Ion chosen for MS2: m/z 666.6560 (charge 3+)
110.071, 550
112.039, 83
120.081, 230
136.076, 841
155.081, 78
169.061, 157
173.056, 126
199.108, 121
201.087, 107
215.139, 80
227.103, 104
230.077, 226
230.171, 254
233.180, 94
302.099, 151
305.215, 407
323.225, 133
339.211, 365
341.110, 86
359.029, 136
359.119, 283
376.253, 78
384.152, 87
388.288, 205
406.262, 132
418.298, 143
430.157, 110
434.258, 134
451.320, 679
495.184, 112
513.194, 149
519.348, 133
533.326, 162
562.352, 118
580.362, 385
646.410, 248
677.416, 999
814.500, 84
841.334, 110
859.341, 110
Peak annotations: y1 +K(tmtpro) 451.32, y2 +E 580.36, y3 +P 677.42, y3^2+ 339.21, b3 +(ac)-SGD 302.10, b4 +G 359.12, b5 +A 430.16, b9 859.34, y2-H2O 562.35, b2-H2O 169.06, b4-H2O 341.11, b6-H2O 513.19, b9-H2O 841.33, int(GD) 173.06, int(PE-CO) 199.11, int(AE) 201.09, int(PE) 227.10, int(GDG) 230.08, imm. Y 136.08, whole tag 305.22
First choice: (ac)-SGDGATEQAAEYVPEK(tmtpro), 0.90
Modifications: acetylation on the N-terminus and a TMTpro tag on K16 | Chemical formula: C79[13C]7H133N19[15N]2O33 | Theoretical neutral mass: 1996.9550 Da | Mass error: -4.4 ppm | Species: Homo sapiens | Order not fixed by the main ion series: S1-D3, T6-A9, A10-V13

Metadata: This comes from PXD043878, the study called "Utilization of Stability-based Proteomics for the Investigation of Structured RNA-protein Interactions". Species: Homo sapiens. LNCaP nuclear lysates treated with RNA ligands; SPROX, TPP or triple helix pulldown; iFASP digestion, TMT 16-plex labelling, offline C18 cleanup; LC-MS/MS on Orbitrap Exploris 480. Sample details: strain: LNCaP; material: nuclear lysate. Peptides were produced with trypsin as the protease. Which instrument and fragmentation? Orbitrap Exploris 480 and HCD.